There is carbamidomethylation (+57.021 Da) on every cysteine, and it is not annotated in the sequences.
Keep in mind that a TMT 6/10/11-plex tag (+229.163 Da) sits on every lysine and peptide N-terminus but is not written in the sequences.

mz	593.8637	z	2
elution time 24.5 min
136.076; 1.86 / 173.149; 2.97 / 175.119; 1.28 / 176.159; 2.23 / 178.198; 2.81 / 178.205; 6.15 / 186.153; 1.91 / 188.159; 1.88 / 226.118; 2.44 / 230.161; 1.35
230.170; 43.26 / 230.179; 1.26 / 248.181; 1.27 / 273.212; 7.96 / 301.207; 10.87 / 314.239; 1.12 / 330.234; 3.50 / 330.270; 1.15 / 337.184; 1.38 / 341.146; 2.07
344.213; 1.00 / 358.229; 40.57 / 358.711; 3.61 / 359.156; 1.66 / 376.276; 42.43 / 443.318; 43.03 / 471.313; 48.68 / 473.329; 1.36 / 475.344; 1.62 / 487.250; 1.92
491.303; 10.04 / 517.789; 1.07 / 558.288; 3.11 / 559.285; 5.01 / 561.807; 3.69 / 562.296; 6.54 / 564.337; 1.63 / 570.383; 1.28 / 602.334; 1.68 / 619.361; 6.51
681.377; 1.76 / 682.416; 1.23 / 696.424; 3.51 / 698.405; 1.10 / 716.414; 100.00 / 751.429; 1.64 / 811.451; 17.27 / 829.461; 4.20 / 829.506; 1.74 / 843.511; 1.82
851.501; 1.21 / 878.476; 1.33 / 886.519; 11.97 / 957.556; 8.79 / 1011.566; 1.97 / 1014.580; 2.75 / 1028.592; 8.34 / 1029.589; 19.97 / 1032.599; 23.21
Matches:
1. AGIPQDK (99%)
PTMs: only the fixed ones
Formula: C47[13C]8H93N11[15N]2O15
Theoretical neutral mass: 1185.7123 Da
Explained intensity: 75%
Protein match: Solute carrier family 2, facilitated glucose transporter member 9 (Slc2a9, Q3T9X0)
Location: 327-333
Taxon: Mus musculus
Measured neutral mass: 1185.713 Da
Marked peaks: 376.276: y1 | 491.303: y2 | 619.361: y3 | 716.414: y4 | 358.711: y4^2+ | 829.506: y5 | 886.519: y6 | 301.207: b1 | 358.229: b2 | 471.313: b3 | 696.424: b5 | 811.451: b6 | 602.334: y3-NH3 | 698.405: y4-H2O | 273.212: a1 | 330.234: a2 | 443.318: a3 | 226.118: int PQ | 341.146: int PQD | 230.170: tag ion

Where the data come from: Species sampled: Mus musculus. The sample: run type: fraction series; material: liver; genotype: Hlcs floxed; time: 24 h fasted; tmt mix: eGFP-injected control and iCre-injected Hlcs liver knockout; fraction: 2. Protease used: trypsin. MS instrument: Orbitrap Fusion Lumos | fragmentation: HCD.